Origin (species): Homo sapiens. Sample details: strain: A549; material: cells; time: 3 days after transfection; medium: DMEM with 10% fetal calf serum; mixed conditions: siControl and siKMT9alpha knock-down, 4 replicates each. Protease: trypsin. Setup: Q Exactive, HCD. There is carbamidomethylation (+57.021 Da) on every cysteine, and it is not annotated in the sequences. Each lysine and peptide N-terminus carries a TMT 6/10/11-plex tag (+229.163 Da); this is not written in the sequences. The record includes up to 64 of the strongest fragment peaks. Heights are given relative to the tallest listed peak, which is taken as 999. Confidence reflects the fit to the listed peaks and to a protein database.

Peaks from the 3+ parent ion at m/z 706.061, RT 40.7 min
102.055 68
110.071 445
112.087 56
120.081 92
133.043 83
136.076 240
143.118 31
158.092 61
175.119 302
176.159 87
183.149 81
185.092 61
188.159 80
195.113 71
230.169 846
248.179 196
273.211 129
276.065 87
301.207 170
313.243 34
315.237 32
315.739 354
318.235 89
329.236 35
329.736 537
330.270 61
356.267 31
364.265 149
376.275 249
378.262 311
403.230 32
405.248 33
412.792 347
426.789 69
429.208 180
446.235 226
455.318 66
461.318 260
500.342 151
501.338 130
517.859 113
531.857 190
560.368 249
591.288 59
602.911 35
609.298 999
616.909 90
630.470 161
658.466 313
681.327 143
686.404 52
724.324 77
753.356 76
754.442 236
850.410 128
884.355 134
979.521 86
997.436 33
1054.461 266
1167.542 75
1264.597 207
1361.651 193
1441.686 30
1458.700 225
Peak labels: 175.12 (y1 +R); 446.24 (y4 +PSS); 609.30 (y5 +Y); 724.32 (y6 +D); 884.36 (y7 +C); 997.44 (y8 +L); 1054.46 (y9 +G); 1167.54 (y10 +L); 1264.60 (y11 +P); 1361.65 (y12 +P); 681.33 (y12²⁺); 1458.70 (y13 +P); 301.21 (b1 +A); 658.47 (b2 +K); 329.74 (b2²⁺); 378.26 (b3²⁺ +P); 426.79 (b4²⁺ +P); 531.86 (b6²⁺ +PL); 560.37 (b7²⁺ +G); 616.91 (b8²⁺ +L); 754.44 (b10²⁺ +CD); 158.09 (y1-NH3); 429.21 (y4-NH3); 591.29 (y5-H2O); 1441.69 (y13-NH3); 273.21 (a1); 630.47 (a2); 185.09 (PS internal); 195.11 (PP internal); 276.07 (CD internal); 405.25 (PPPL internal); 455.32 (KP internal); 112.09 (immonium R-NH3); 133.04 (immonium C(cam)); 136.08 (immonium Y); 230.17 (whole tag)
Best hit: AKPPPLGLCDYPSSR
How sure: firm
Modifications: only the fixed ones | Molecular formula: C89[13C]8H156N22[15N]2O26S | Backbone bonds with an ion: 12 of 14 | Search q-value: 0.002 | Organism: Homo sapiens | Measured neutral mass: 2115.161 Da